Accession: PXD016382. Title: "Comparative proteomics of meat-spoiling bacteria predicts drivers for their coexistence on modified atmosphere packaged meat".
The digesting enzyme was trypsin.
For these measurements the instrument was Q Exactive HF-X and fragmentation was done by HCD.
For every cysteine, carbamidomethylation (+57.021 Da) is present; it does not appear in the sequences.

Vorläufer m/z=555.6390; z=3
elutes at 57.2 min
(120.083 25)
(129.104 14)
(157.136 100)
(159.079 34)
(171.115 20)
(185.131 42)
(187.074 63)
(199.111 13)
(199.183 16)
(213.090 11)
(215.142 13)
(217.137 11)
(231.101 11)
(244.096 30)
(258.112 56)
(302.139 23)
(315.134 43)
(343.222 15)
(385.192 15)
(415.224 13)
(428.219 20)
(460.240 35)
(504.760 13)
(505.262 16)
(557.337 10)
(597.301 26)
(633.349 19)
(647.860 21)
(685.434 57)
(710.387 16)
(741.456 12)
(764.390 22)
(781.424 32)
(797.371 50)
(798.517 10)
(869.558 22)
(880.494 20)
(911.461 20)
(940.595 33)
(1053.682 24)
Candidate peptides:
#1 DAAITEALVALHPMGR | confident
Modifications: none | Chemical formula: C72H121N21O22S | Theoretical neutral mass: 1663.8716 Da | Mass error: +14.2 ppm | Cleavages seen: 8 of 15 | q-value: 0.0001 | Precursor neutral mass: 1663.895 Da
Fragment matches:
460.240: y(4)
597.301: y(5)
710.387: y(6)
781.424: y(7)
880.494: y(8)
647.860: y(12)++
187.074: b(2)
258.112: b(3)
159.079: a(2)
302.139: internal-TEA
415.224: internal-AITE
Likely co-fragmented peptide: ALNEAIIAALPELAKK, charge 3, m/z 555.68; its peaks: b(2) 185.131, b(4) 428.219, y(6) 685.434, y(7) 798.517, y(8) 869.558, y(9) 940.595, y(10) 1053.682